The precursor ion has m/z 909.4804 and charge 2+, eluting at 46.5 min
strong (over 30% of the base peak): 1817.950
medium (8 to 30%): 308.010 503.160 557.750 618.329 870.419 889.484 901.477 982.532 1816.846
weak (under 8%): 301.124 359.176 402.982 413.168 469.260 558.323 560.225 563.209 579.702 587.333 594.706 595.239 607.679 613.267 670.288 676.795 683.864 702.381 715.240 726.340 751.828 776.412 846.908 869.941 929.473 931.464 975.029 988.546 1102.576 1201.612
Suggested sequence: VKVC(cam)VDEVTAVPTLC(cam)K - 60% / none of these - 40%
Observed mass: 1816.946 Da
Interpreted peaks:
b4-H2O: 469.260
y5: 618.329
y8: 889.484
a8: 901.477
b8: 929.473
y9: 988.546
prec: 1817.950

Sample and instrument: Organism(s): Chlamydomonas reinhardtii. Sample conditions: material: purified mitochondria; extract: immunoprecipitation eluate. The peptides result from digestion with trypsin. The mass spectrometer was Q Exactive.